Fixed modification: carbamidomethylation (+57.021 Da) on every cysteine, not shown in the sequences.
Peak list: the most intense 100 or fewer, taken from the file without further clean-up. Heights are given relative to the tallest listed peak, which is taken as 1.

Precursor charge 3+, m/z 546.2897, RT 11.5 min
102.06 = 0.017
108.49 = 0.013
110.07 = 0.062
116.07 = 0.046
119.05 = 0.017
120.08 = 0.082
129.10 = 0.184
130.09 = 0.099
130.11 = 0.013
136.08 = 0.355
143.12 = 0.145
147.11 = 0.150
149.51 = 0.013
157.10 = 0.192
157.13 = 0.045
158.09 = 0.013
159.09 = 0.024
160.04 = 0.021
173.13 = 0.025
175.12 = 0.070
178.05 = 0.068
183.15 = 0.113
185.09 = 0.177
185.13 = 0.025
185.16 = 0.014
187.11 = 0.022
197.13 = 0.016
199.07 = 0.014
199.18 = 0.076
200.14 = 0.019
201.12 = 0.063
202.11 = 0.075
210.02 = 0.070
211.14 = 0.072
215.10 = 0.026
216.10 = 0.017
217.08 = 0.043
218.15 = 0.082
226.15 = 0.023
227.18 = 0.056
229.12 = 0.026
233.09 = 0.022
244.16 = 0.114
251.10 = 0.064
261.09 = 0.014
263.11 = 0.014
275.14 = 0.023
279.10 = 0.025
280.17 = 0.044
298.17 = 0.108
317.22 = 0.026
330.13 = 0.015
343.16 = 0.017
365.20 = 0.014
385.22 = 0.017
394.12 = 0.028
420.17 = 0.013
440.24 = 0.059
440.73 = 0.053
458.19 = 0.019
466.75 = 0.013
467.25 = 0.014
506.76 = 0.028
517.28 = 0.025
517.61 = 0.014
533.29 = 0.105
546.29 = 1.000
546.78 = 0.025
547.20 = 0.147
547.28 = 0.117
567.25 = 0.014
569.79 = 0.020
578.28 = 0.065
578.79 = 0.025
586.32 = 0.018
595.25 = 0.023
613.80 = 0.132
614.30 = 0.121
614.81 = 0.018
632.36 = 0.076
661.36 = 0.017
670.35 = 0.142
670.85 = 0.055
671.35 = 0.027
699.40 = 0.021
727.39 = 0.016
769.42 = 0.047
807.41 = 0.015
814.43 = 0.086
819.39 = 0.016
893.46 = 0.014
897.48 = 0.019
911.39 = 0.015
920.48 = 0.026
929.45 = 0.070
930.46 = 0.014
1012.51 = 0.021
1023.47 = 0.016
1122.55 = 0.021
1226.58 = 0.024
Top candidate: SPLLAE(me)DQHVSEVAK
Confidence in the match: 0.90
Molecular formula: C71H117N19O25; Intensity explained: 55%; Bonds covered: 13 of 14; Measured neutral mass: 1635.847 Da; Order taken from the database: S11-E12
Annotation: y1 (147.11), y2 (218.15), y3 (317.22), y5 (533.29), y6 (632.36), y7 (769.42), y7^2 (385.22), y8 (897.48), y9 (1012.51), y9^2 (506.76), y10^2 (578.28), y11^2 (613.80), y12^2 (670.35), y14^3 (517.28), b2 (185.09), b3 (298.17), y1-H2O (129.10), y1-NH3 (130.09), y2-H2O (200.14), y2-NH3 (201.12), y8-H2O^2 (440.24), b3-H2O (280.17), a2 (157.10), p^3 (546.29), internal AE(me)D (330.13), internal AE(me)DQ (458.19), imm(E) (102.06), imm(H) (110.07), y1-H2O+i (130.11), y8-H2O^2+i (440.73), y14^3+i (517.61), y10^2+i (578.79), y11^2+i (614.30), y11^2+2i (614.81), y12^2+i (670.85), y12^2+2i (671.35)

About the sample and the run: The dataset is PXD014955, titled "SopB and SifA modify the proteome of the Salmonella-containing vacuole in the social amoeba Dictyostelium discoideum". Organisms in this study: Dictyostelium discoideum and Salmonella enterica subsp. enterica serovar Typhimurium str. 14028S. Conditions of this sample: fraction: gel slice 1. Digestion protease: trypsin. MS instrument: Q Exactive | fragmentation: HCD.